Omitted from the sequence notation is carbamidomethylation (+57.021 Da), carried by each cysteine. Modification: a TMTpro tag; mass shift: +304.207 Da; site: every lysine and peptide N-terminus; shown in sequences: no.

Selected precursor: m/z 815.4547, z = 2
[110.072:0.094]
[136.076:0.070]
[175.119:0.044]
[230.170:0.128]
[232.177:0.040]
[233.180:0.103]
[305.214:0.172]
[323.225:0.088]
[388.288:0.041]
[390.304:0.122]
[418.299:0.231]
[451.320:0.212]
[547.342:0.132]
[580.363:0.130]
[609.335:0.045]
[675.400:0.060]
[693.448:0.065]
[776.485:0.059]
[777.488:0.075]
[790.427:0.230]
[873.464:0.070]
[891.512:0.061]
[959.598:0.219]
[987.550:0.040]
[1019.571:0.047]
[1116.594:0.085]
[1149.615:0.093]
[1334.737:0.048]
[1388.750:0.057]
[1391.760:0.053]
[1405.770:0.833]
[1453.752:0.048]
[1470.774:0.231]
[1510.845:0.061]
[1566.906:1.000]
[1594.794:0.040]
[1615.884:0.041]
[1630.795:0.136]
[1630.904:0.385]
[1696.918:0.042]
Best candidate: IEQDM[Oxidation]IEK
Estimated probability: 99%
Modified residues: oxidation on M5
Chemical formula: C58[13C]14H122N12[15N]4O23S
Monoisotopic mass: 1628.8941 Da
Precursor mass error: +0.5 ppm
Cleavages seen: 7 of 7
Species: Python bivittatus
Measured neutral mass: 1628.895 Da
Order not shown by the fragments: none
Peak annotations:
305.214: intact tag
390.304: a1
418.299: b1
451.320: y1
547.342: b2
580.363: y2
675.400: b3
693.448: y3
776.485: y4-CH4SO
790.427: b4
873.464: b5-CH4SO
891.512: y5-CH4SO
1019.571: y6-CH4SO

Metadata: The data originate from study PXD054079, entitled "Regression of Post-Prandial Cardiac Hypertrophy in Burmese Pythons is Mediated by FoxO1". The specimen is from Python bivittatus. Sample conditions: material: heart ventricle tissue; mixed: pooled feeding timepoints (TMT multiplex). Digest: trypsin. The mass spectrometer was Q Exactive HF-X. These are deconvoluted peaks, so an ion of higher charge, the precursor included, can appear at its 1+ m/z.